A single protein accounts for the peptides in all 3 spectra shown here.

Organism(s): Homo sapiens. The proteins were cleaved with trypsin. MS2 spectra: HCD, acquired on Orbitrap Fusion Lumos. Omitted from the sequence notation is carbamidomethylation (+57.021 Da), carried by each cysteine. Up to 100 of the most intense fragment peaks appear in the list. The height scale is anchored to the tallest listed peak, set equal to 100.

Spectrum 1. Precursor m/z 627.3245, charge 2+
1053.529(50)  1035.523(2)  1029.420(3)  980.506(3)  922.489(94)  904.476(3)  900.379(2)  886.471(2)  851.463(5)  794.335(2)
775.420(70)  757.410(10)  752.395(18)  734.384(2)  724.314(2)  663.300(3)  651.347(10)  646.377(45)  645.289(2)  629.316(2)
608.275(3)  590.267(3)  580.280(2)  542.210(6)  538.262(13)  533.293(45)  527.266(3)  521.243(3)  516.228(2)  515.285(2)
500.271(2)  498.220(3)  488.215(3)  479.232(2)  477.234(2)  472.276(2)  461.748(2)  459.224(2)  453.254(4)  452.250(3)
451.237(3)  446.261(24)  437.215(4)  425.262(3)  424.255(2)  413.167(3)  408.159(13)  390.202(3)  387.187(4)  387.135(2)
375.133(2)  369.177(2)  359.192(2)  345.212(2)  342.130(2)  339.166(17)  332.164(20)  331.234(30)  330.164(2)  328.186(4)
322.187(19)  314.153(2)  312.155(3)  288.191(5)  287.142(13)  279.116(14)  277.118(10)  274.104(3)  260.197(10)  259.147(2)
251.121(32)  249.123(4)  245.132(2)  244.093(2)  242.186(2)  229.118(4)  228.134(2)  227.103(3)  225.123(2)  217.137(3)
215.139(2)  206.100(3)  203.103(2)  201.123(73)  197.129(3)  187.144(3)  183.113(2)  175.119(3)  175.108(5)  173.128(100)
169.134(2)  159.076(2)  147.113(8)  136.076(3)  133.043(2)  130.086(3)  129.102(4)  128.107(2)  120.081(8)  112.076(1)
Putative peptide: SLMFEISDALK (prob. 0.99)
Annotated peaks: [(120.081, "imm F"), (129.102, "y1-H2O"), (130.086, "y1-NH3"), (147.113, "y1"), (173.128, "a2"), (183.113, "b2-H2O"), (201.123, "b2"), (217.137, "int LM-CO"), (242.186, "y2-H2O"), (245.132, "int LM"), (249.123, "int FE-CO"), (251.121, "int MF-CO"), (260.197, "y2"), (274.104, "int SDA"), (277.118, "int FE"), (279.116, "int MF"), (312.155, "int EIS-H2O"), (314.153, "b3-H2O"), (330.164, "int EIS"), (331.234, "y3"), (332.164, "b3"), (387.187, "int ISDA"), (390.202, "int FEI"), (408.159, "int MFE"), (446.261, "y4"), (451.237, "a4"), (461.748, "y8^2+"), (477.234, "int FEIS"), (479.232, "b4"), (515.285, "y5-H2O"), (521.243, "int LMFE"), (527.266, "y9^2+"), (533.293, "y5"), (580.280, "a5"), (590.267, "b5-H2O"), (608.275, "b5"), (646.377, "y6"), (757.410, "y7-H2O"), (775.420, "y7"), (904.476, "y8-H2O"), (922.489, "y8"), (1035.523, "y9-H2O"), (1053.529, "y9")]

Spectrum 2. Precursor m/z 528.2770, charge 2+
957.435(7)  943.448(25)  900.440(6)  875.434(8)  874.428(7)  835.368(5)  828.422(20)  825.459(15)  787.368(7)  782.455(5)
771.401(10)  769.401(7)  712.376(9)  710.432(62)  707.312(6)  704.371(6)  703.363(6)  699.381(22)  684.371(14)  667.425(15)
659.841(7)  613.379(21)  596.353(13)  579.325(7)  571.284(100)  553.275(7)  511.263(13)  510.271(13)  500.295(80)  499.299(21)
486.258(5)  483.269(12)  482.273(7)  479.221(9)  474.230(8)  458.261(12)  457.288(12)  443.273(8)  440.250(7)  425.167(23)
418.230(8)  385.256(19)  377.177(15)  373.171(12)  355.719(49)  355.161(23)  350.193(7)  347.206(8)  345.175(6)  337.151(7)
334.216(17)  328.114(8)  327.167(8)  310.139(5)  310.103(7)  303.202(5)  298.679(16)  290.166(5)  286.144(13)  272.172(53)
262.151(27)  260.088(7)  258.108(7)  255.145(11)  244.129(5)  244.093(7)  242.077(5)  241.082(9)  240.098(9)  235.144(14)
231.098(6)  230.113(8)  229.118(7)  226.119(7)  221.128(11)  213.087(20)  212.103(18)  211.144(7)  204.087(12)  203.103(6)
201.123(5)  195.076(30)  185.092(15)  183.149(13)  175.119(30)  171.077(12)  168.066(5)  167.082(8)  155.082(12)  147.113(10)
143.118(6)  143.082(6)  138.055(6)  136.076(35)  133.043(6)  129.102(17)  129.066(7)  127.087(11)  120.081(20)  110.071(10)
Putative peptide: ETDPLGK[Carbamyl]PR (prob. 0.90)
Annotated peaks: [(175.119, "y1"), (203.103, "a2"), (213.087, "b2-H2O"), (231.098, "b2"), (255.145, "y2-NH3"), (272.172, "y2"), (298.679, "y5-NH3^2+"), (328.114, "b3-H2O"), (347.206, "y6-NH3^2+"), (355.719, "y6^2+"), (425.167, "b4-H2O"), (443.273, "y3"), (483.269, "y4-NH3"), (500.295, "y4"), (596.353, "y5-NH3"), (613.379, "y5"), (710.432, "y6"), (825.459, "y7")]

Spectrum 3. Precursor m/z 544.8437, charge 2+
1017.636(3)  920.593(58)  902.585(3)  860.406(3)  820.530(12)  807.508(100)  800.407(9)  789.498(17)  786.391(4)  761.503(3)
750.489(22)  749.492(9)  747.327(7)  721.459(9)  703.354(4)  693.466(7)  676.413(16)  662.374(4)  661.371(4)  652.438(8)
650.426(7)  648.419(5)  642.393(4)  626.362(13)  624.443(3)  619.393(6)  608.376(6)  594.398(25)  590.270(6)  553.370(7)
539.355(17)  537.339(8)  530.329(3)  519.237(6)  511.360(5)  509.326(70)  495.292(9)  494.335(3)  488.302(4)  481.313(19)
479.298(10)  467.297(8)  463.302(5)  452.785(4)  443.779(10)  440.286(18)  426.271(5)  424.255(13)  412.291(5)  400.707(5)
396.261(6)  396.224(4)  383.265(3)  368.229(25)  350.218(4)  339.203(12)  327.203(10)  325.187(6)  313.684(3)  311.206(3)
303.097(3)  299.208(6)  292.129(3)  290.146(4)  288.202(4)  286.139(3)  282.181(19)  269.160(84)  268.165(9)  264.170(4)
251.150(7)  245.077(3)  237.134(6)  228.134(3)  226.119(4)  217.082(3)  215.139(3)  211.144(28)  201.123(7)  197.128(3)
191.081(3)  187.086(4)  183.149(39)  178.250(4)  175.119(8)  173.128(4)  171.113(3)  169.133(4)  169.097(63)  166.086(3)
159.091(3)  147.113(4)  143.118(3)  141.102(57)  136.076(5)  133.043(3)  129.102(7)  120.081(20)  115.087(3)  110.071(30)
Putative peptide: APLGGVILVHL (prob. 0.99)
Annotated peaks: [(110.071, "imm H"), (141.102, "a2"), (143.118, "int LG-CO"), (169.097, "b2"), (171.113, "int LG"), (183.149, "int PL-CO"), (211.144, "int PL"), (228.134, "int LGG"), (237.134, "int VH"), (251.150, "y2-H2O"), (264.170, "b3-H2O"), (268.165, "int PLG"), (269.160, "y2"), (282.181, "b3"), (311.206, "a4"), (325.187, "int PLGG"), (327.203, "int LGGV"), (339.203, "b4"), (350.218, "y3-H2O"), (368.229, "y3"), (383.265, "int GVIL"), (396.224, "b5"), (424.255, "int PLGGV"), (463.302, "y4-H2O"), (467.297, "a6"), (479.298, "b10^2+"), (481.313, "y4"), (495.292, "b6"), (509.326, "y10^2+"), (537.339, "int PLGGVI"), (594.398, "y5"), (608.376, "b7"), (693.466, "y6"), (721.459, "b8"), (750.489, "y7"), (807.508, "y8"), (820.530, "b9"), (920.593, "y9"), (1017.636, "y10")]

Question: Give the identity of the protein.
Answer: Target of Nesh-SH3 (ABI3BP, Q7Z7G0).

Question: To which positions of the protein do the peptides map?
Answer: APLGGVILVHL (265-275), SLMFEISDALK (290-300), ETDPLGKPR (782-790).

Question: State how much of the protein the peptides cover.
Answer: 31 of 1068 residues, which is 3%.